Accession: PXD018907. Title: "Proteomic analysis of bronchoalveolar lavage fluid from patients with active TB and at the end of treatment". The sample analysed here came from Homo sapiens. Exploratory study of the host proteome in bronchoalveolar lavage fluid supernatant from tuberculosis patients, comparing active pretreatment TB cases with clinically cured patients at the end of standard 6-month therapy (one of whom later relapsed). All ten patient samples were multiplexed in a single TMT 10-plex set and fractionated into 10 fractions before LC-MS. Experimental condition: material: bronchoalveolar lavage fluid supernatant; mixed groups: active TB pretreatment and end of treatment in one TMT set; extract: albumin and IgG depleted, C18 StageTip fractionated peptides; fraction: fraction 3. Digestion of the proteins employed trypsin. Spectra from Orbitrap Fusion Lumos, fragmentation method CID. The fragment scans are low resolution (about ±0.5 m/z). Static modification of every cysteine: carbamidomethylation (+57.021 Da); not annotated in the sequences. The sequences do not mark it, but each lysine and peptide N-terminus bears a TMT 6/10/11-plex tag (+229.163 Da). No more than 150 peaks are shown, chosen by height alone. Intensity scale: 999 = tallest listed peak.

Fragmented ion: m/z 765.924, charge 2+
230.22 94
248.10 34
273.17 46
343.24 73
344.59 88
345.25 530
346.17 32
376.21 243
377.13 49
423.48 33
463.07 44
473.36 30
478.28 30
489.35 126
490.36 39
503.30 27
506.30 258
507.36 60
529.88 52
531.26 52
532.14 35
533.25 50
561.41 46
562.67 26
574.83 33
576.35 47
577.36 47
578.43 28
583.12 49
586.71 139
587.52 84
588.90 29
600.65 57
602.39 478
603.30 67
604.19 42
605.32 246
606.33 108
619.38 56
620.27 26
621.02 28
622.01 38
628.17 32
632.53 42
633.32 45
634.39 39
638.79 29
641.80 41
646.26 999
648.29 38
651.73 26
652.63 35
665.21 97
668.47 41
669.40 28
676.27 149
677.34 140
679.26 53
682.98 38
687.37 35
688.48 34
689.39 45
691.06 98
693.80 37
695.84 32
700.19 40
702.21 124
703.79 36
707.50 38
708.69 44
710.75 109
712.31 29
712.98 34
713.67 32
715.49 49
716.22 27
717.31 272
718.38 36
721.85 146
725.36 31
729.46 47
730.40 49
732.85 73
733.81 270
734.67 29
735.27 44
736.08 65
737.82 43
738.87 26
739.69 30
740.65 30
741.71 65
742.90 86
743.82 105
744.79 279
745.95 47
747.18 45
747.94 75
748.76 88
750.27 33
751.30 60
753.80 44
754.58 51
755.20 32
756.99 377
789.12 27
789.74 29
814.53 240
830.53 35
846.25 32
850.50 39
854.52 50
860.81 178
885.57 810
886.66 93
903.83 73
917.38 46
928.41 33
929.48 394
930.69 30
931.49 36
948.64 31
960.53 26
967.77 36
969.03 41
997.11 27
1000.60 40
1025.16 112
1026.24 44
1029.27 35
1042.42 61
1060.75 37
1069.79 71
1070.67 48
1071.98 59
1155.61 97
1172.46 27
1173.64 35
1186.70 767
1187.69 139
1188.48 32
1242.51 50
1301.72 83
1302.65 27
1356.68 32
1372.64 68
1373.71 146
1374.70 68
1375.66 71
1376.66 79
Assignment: N(+0.98)GEDAPDLLK, 0.98
Elemental formula: C61[13C]8H113N13[15N]2O23; Calculated monoisotopic mass: 1529.8343 Da; Bond coverage: 7 of 9; Protein match: Sodium-dependent phosphate transport protein 2B (SLC34A2, O95436); Protein positions: 256-265; Taxon: Homo sapiens; Precursor neutral mass: 1529.833 Da; Residues the ladder does not order: G2-E3, P6-D7
Marked peaks:
376.21  y1
489.35  y2
602.39  y3
814.53  y5
885.57  y6
1000.60  y7
1186.70  y9
345.25  b1
531.26  b3
646.26  b4
717.31  b5
929.48  b7
1042.42  b8
1155.61  b9
503.30  a3
756.99  prec-H2O++
377.13  y1 iso1
490.36  y2 iso1
603.30  y3 iso1
718.38  b5 iso1
886.66  y6 iso1
1187.69  y9 iso1